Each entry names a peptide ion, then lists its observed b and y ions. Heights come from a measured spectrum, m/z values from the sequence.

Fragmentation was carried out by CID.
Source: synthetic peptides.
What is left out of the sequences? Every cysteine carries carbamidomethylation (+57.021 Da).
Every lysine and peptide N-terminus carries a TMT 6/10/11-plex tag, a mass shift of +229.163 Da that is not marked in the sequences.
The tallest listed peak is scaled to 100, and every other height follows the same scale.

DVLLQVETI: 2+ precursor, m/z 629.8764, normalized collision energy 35
mz:233.150 | abundance:32 | annotation:y(2)
mz:345.197 | abundance:4 | annotation:b(1)
mz:362.192 | abundance:28 | annotation:y(3)
mz:444.266 | abundance:12 | annotation:b(2)
mz:461.261 | abundance:24 | annotation:y(4)
mz:557.350 | abundance:24 | annotation:b(3)
mz:589.319 | abundance:28 | annotation:y(5)
mz:670.434 | abundance:40 | annotation:b(4)
mz:702.403 | abundance:12 | annotation:y(6)
mz:798.492 | abundance:76 | annotation:b(5)
mz:815.487 | abundance:4 | annotation:y(7)
mz:897.561 | abundance:88 | annotation:b(6)
mz:1026.603 | abundance:100 | annotation:b(7)

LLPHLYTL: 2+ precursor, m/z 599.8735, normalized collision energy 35
mz:233.150 | abundance:3 | annotation:y(2)
mz:343.254 | abundance:3 | annotation:b(1)
mz:345.729 | abundance:72 | annotation:b(4)^2
mz:396.213 | abundance:4 | annotation:y(3)
mz:402.271 | abundance:100 | annotation:b(5)^2
mz:456.338 | abundance:19 | annotation:b(2)
mz:483.802 | abundance:97 | annotation:b(6)^2
mz:509.297 | abundance:3 | annotation:y(4)
mz:534.326 | abundance:77 | annotation:b(7)^2
mz:553.391 | abundance:9 | annotation:b(3)
mz:646.356 | abundance:1 | annotation:y(5)
mz:690.450 | abundance:33 | annotation:b(4)
mz:743.409 | abundance:7 | annotation:y(6)
mz:803.534 | abundance:26 | annotation:b(5)
mz:966.597 | abundance:2 | annotation:b(6)

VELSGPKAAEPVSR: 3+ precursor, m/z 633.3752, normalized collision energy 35
mz:329.239 | abundance:5 | annotation:b(1)
mz:458.281 | abundance:39 | annotation:b(2)
mz:543.827 | abundance:1 | annotation:y(8)^2
mz:571.365 | abundance:6 | annotation:b(3)
mz:585.368 | abundance:8 | annotation:b(7)^2
mz:587.315 | abundance:2 | annotation:y(5)
mz:592.353 | abundance:7 | annotation:y(9)^2
mz:620.887 | abundance:7 | annotation:b(8)^2
mz:656.405 | abundance:9 | annotation:b(9)^2
mz:658.352 | abundance:6 | annotation:y(6)
mz:664.380 | abundance:8 | annotation:y(11)^2
mz:715.419 | abundance:3 | annotation:b(5)
mz:720.922 | abundance:3 | annotation:y(12)^2
mz:720.927 | abundance:100 | annotation:b(10)^2
mz:729.389 | abundance:4 | annotation:y(7)
mz:769.453 | abundance:3 | annotation:b(11)^2
mz:785.444 | abundance:17 | annotation:y(13)^2
mz:818.987 | abundance:5 | annotation:b(12)^2
mz:862.503 | abundance:7 | annotation:b(13)^2

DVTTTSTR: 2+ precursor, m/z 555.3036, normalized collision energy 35
mz:175.119 | abundance:40 | annotation:y(1)
mz:276.167 | abundance:8 | annotation:y(2)
mz:345.197 | abundance:90 | annotation:b(1)
mz:363.199 | abundance:10 | annotation:y(3)
mz:444.266 | abundance:35 | annotation:b(2)
mz:464.246 | abundance:15 | annotation:y(4)
mz:545.313 | abundance:100 | annotation:b(3)
mz:565.294 | abundance:12 | annotation:y(5)
mz:646.361 | abundance:38 | annotation:b(4)
mz:666.342 | abundance:48 | annotation:y(6)
mz:747.409 | abundance:65 | annotation:b(5)
mz:765.410 | abundance:100 | annotation:y(7)
mz:834.441 | abundance:38 | annotation:b(6)
mz:935.488 | abundance:38 | annotation:b(7)

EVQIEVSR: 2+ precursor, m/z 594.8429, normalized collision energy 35
mz:175.119 | abundance:7 | annotation:y(1)
mz:245.635 | abundance:10 | annotation:y(4)^2
mz:262.151 | abundance:4 | annotation:y(2)
mz:359.213 | abundance:35 | annotation:b(1)
mz:361.219 | abundance:56 | annotation:y(3)
mz:458.281 | abundance:21 | annotation:b(2)
mz:490.262 | abundance:8 | annotation:y(4)
mz:603.346 | abundance:8 | annotation:y(5)
mz:699.424 | abundance:33 | annotation:b(4)
mz:731.405 | abundance:19 | annotation:y(6)
mz:828.466 | abundance:100 | annotation:b(5)
mz:830.473 | abundance:43 | annotation:y(7)
mz:927.535 | abundance:33 | annotation:b(6)
mz:1014.567 | abundance:23 | annotation:b(7)

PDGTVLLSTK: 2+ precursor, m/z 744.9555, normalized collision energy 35
mz:376.276 | abundance:21 | annotation:y(1)
mz:442.250 | abundance:92 | annotation:b(2)
mz:477.323 | abundance:16 | annotation:y(2)
mz:499.271 | abundance:6 | annotation:b(3)
mz:564.355 | abundance:46 | annotation:y(3)
mz:581.848 | abundance:3 | annotation:y(9)^2
mz:600.319 | abundance:19 | annotation:b(4)
mz:677.440 | abundance:36 | annotation:y(4)
mz:699.387 | abundance:31 | annotation:b(5)
mz:790.524 | abundance:36 | annotation:y(5)
mz:812.472 | abundance:39 | annotation:b(6)
mz:889.592 | abundance:19 | annotation:y(6)
mz:925.556 | abundance:32 | annotation:b(7)
mz:990.640 | abundance:6 | annotation:y(7)
mz:1012.588 | abundance:11 | annotation:b(8)
mz:1047.661 | abundance:100 | annotation:y(8)
mz:1113.635 | abundance:5 | annotation:b(9)
mz:1162.688 | abundance:5 | annotation:y(9)

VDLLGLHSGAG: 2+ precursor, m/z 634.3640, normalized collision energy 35
mz:291.130 | abundance:2 | annotation:y(4)
mz:329.239 | abundance:2 | annotation:b(1)
mz:428.189 | abundance:14 | annotation:y(5)
mz:444.266 | abundance:14 | annotation:b(2)
mz:489.303 | abundance:55 | annotation:b(7)^2
mz:532.819 | abundance:44 | annotation:b(8)^2
mz:541.273 | abundance:2 | annotation:y(6)
mz:557.350 | abundance:4 | annotation:b(3)
mz:561.329 | abundance:42 | annotation:b(9)^2
mz:596.848 | abundance:100 | annotation:b(10)^2
mz:598.294 | abundance:6 | annotation:y(7)
mz:670.434 | abundance:9 | annotation:b(4)
mz:711.378 | abundance:2 | annotation:y(8)
mz:727.455 | abundance:15 | annotation:b(5)
mz:824.462 | abundance:8 | annotation:y(9)
mz:840.539 | abundance:57 | annotation:b(6)
mz:939.489 | abundance:2 | annotation:y(10)
mz:977.598 | abundance:9 | annotation:b(7)

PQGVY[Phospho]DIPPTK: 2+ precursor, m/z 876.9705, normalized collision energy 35
mz:376.276 | abundance:10 | annotation:y(1)
mz:455.282 | abundance:8 | annotation:b(2)
mz:477.323 | abundance:3 | annotation:y(2)
mz:512.303 | abundance:6 | annotation:b(3)
mz:574.376 | abundance:10 | annotation:y(3)
mz:611.371 | abundance:7 | annotation:b(4)
mz:671.429 | abundance:100 | annotation:y(4)
mz:784.513 | abundance:48 | annotation:y(5)
mz:854.401 | abundance:13 | annotation:b(5)
mz:899.540 | abundance:1 | annotation:y(6)
mz:969.428 | abundance:67 | annotation:b(6)
mz:1082.512 | abundance:74 | annotation:b(7)
mz:1142.570 | abundance:4 | annotation:y(7)
mz:1179.565 | abundance:4 | annotation:b(8)
mz:1241.638 | abundance:2 | annotation:y(8)
mz:1298.660 | abundance:7 | annotation:y(9)
mz:1377.665 | abundance:3 | annotation:b(10)